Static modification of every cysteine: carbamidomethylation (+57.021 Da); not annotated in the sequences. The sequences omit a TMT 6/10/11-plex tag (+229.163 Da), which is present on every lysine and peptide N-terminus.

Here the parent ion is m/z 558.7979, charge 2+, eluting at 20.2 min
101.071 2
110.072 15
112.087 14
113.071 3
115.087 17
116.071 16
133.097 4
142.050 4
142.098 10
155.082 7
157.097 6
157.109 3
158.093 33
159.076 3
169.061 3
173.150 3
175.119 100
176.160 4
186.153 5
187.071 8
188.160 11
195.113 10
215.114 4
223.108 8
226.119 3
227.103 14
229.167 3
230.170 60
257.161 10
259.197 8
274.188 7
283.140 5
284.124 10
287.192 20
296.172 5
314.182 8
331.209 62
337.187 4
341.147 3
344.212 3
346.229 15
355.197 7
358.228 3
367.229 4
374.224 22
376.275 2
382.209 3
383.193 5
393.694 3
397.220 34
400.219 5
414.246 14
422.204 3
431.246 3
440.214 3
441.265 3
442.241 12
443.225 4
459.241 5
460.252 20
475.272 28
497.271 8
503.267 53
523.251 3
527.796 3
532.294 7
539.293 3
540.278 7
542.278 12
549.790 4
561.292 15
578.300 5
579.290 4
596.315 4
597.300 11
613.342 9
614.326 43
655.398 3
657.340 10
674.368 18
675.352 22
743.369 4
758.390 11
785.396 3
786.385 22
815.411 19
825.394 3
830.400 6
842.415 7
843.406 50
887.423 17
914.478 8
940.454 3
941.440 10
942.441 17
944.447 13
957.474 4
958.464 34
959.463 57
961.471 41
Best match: GSEGPQ(deam)GVR
Confidence in the match: secure
Calculated mass: 1115.5774 Da
From protein: Collagen alpha-1(I) chain (Col1a1, P11087)
Protein positions: 351-359
Protein's organism: Mus musculus
Peak assignments: y1 175.119 | y2 274.188 | y3 331.209 | y4 460.252 | y6 614.326 | y7 743.369 | y8 830.400 | b1 287.192 | b2 374.224 | b3 503.267 | b5 657.340 | b6 786.385 | b7 843.406 | y1-H2O 157.109 | y1-NH3 158.093 | y2-NH3 257.161 | y3-NH3 314.182 | y4-H2O 442.241 | y4-NH3 443.225 | y5-NH3 540.278 | y6-NH3 597.300 | b4-H2O 542.278 | b7-H2O 825.394 | a1 259.197 | a2 346.229 | a3 475.272 | a6 758.390 | a7 815.411 | precursor-H2O^2+ 549.790 | int GP 155.082 | int GV 157.097 | int EG-CO 159.076 | int EG-H2O 169.061 | int EG 187.071 | int PQ(deam) 227.103 | int EGP 284.124 | int GPQ(deam)G 341.147 | int PQ(deam)GV 383.193 | R-NH3 immonium 112.087 | whole tag 230.170

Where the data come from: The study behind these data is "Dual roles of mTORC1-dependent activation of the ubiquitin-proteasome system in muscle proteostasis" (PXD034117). The sample was taken from Mus musculus. Sample details: material: skeletal muscle. The proteins underwent trypsin digestion. Instrument used: Q Exactive HF.